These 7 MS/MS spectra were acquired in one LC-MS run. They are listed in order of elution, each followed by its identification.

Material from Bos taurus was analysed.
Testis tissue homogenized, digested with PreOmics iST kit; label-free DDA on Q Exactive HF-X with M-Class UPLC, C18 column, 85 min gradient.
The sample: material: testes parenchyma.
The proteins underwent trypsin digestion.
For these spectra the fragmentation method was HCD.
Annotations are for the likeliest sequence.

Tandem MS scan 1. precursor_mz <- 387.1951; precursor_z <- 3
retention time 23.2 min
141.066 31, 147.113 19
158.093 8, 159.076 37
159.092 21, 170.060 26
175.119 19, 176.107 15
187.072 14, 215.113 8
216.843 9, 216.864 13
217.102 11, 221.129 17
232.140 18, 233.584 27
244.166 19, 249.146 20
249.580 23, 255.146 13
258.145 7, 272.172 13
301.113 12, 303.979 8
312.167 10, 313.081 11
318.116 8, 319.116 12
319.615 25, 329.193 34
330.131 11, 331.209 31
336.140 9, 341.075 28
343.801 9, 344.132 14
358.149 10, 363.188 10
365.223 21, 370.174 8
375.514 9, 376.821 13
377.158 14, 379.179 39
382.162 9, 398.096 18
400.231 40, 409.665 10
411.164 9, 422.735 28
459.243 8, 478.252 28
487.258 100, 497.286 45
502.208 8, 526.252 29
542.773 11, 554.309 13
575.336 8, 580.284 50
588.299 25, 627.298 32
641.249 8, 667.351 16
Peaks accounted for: y1 +R = 175.119, y2 +G = 232.140, y3 +V = 331.209, y6^2 +REL = 365.223, y7^2 +D = 422.735, y8^2 +E = 487.258, b2 +GE = 187.072, y1-NH3 = 158.093, y2-NH3 = 215.113, y8-H2O^2 = 478.252, y9-H2O^2 = 542.773, a2 = 159.076
Proposed peptides:
1. GEEDRELVGR (very strong)
Measured neutral mass: 1158.563 Da

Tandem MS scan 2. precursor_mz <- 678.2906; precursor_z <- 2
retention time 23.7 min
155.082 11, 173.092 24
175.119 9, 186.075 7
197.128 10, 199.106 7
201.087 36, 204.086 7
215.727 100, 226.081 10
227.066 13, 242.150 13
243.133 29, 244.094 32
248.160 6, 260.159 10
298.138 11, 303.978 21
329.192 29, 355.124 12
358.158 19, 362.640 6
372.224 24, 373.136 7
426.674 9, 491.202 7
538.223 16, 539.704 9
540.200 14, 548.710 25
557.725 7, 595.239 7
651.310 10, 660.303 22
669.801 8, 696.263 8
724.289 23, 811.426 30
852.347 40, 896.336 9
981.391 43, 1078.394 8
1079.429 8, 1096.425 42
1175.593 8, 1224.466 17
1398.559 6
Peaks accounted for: y2 +QL = 260.159, b2 +AE = 201.087, b5 +AEH = 538.223, b6 +G = 595.239, b7 +E = 724.289, b8 +Q = 852.347, b8^2 = 426.674, b9 +E = 981.391, b9^2 = 491.202, b10 +D = 1096.425, b10^2 = 548.710, b11 +Q = 1224.466, y2-H2O = 242.150, y2-NH3 = 243.133, y3-NH3 = 358.158, b10-H2O = 1078.394, b10-H2O^2 = 539.704, b10-NH3^2 = 540.200, a2 = 173.092, int DQ = 244.094, int QED-H2O = 355.124, int QED = 373.136
Proposed peptides:
1. AEAEHGEQEDQL (very strong)
Measured neutral mass: 1354.567 Da

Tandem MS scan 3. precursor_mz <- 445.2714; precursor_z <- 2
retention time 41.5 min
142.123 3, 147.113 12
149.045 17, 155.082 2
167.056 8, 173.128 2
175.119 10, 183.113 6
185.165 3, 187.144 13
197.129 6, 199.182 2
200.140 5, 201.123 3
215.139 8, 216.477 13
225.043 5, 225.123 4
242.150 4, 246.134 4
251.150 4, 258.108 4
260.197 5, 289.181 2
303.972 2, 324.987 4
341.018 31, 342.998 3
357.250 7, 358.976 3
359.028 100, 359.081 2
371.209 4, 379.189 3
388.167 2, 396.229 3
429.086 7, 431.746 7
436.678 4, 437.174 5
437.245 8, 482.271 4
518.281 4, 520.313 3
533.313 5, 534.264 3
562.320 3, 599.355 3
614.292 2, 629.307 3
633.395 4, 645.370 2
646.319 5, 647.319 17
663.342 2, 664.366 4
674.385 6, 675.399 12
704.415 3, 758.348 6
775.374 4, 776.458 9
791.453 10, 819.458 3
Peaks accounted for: y1 +K = 147.113, y4^2 +QSS = 225.123, y5 +L = 562.320, y6 +L = 675.399, y7 +T = 776.458, b2 +IT = 215.139, b2-H2O = 197.129, a2 = 187.144
Proposed peptides:
1. ITLLQSSK (strong)
Measured neutral mass: 888.528 Da

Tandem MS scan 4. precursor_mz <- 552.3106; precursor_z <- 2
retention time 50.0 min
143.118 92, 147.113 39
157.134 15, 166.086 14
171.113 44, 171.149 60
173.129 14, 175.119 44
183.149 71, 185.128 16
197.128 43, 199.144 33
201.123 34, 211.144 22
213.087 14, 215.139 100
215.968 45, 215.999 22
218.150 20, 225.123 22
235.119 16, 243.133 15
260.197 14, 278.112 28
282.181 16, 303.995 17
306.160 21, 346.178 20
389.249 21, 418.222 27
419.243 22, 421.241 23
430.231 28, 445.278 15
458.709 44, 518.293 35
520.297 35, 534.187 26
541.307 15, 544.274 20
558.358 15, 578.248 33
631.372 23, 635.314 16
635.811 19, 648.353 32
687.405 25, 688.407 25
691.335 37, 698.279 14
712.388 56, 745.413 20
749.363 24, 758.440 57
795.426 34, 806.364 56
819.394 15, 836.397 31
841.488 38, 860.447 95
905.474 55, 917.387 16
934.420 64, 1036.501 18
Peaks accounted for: y1 +K = 147.113, y2 +L = 260.197, y4 +AN = 445.278, y5 +L = 558.358, y6 +E = 687.405, y7 +A = 758.440, y8 +M[Oxidation] = 905.474, b2 +VV = 199.144, b3 +M[Oxidation] = 346.178, b3-CH4SO = 282.181, a2 = 171.149
Proposed peptides:
1. VVM[Oxidation]AELANLK (very strong)
Measured neutral mass: 1102.607 Da
Probably co-isolated: AVQDLC[Carbamidomethyl]GWR (2+, m/z 552.77): b2 = 171.113, y1 = 175.119, y3 = 418.222, y4 = 578.248, y5 = 691.335, y6 = 806.364, y7 = 934.420

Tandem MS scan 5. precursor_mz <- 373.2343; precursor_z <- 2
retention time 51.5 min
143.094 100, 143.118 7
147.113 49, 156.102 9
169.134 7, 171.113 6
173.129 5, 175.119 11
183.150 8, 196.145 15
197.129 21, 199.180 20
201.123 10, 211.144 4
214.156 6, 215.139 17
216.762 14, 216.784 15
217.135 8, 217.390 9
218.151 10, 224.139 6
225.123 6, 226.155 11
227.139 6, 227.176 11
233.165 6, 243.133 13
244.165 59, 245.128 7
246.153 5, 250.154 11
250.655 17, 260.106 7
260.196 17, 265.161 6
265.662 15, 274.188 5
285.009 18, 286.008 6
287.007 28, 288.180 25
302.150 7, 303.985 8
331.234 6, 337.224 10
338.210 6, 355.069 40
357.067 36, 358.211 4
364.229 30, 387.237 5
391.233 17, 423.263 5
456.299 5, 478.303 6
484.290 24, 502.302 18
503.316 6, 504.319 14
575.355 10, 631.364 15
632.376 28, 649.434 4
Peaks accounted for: y1 +K = 147.113, y2 +A = 218.151, y3 +I = 331.234, y4 +F = 478.303, y5 +P = 575.355, y5^2 = 288.180, y6 +G = 632.376, b2 +LG = 171.113, y2-NH3 = 201.123, b3-H2O = 250.154, a2 = 143.118, precursor-H2O^2 = 364.229, int GPF = 302.150, int PFI = 358.211
Proposed peptides:
1. LGPFIAK (very strong)
Measured neutral mass: 744.454 Da

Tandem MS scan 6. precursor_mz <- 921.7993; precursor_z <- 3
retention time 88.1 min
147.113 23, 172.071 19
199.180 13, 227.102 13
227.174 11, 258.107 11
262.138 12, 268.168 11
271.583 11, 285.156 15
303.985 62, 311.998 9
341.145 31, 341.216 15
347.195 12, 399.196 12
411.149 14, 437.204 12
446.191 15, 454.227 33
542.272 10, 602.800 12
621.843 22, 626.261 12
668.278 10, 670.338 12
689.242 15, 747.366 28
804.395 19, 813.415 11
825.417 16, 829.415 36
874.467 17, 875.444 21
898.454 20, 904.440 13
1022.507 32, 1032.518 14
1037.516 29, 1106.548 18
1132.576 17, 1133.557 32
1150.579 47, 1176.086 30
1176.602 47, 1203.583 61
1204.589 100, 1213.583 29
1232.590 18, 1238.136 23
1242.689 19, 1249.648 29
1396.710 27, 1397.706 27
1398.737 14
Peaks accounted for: y1 +K = 147.113, y2 +D = 262.138, y3 +H = 399.196, y6 +SAI = 670.338, y8 +DL = 898.454, y11 +SDL = 1213.583, y13 +AL = 1397.706, y17^2 = 904.440, y21^2 = 1132.576, y22^2 +S = 1176.086, b2 +GN = 172.071, b3 +L = 285.156, b11 = 1150.579, b11-NH3 = 1133.557
Proposed peptides:
1. GNLQSTLLEGHDTALSDLDLSAIHDK (strong)
Measured neutral mass: 2762.376 Da

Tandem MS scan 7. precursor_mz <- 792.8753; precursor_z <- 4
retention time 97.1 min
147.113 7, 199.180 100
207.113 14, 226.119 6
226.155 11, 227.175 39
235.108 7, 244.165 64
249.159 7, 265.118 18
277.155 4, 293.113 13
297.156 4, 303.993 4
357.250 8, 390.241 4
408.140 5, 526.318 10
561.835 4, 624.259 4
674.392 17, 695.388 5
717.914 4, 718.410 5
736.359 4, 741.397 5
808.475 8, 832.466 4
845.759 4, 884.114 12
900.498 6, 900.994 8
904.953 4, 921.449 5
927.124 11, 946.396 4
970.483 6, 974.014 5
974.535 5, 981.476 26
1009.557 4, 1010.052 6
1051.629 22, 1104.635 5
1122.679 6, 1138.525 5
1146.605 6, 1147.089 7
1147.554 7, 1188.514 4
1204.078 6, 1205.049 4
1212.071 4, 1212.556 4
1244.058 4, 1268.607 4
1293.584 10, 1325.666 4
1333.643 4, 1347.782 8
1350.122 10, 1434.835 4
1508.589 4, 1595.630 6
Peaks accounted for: y1 +K = 147.113, y7 = 741.397, y9 +TQ = 970.483, y12 +ESF = 1333.643, y16^2 = 904.953, b2 +AY = 235.108, b11^2 = 624.259, a2 = 207.113
Proposed peptides:
1. AYAANSHQEQM[Oxidation]LAQYIESFTQGSIEAHK (strong)
Measured neutral mass: 3167.472 Da
Probably co-isolated: IIYEDDQC[Carbamidomethyl]LAFHDISPQAPTHFLVIPK (4+, m/z 792.65): b2 = 227.175, y2 = 244.165, y3 = 357.250, b3 = 390.241, y9 = 1051.629, y12 = 1347.782